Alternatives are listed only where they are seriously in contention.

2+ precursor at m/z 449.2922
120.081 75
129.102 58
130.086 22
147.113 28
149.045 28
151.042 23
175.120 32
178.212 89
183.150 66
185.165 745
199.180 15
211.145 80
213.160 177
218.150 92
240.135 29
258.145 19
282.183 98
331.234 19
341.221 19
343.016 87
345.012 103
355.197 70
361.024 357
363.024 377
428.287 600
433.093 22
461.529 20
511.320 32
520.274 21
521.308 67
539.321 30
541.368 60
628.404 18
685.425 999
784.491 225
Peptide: LVGSLPLAK
Estimated confidence: 0.85
Next best: LVGSIPLAK (0.10)
Mass alone cannot separate the I and L versions.
Modifications: none
Calculated mass: 896.5695 Da
Mass error: +0.4 ppm
Cleavages seen: 8 of 8
Precursor neutral mass: 896.570 Da
Assigned peaks under the best match: [(147.113, "y1"), (218.150, "y2"), (331.234, "y3"), (428.287, "y4"), (541.368, "y5"), (628.404, "y6"), (685.425, "y7"), (784.491, "y8"), (213.160, "b2"), (129.102, "y1-H2O"), (130.086, "y1-NH3"), (185.165, "a2"), (183.150, "internal LP-CO"), (211.145, "internal LP"), (240.135, "internal GSL-H2O"), (258.145, "internal GSL"), (282.183, "internal PLA"), (355.197, "internal GSLP")]

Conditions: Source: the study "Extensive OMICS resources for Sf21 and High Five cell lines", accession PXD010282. The study covers Spodoptera frugiperda and Trichoplusia ni. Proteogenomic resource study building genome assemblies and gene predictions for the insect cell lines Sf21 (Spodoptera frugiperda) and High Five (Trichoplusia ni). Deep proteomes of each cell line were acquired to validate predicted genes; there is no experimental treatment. The sample: strain: High Five; material: cells; extract: tryptic peptides, high pH reversed-phase prefractionated; method: MaxQuant Andromeda peak list, HCD FTMS. For digestion, trypsin was used. The peak lists were processed by MaxQuant, which moves fragments of known charge to their 1+ m/z.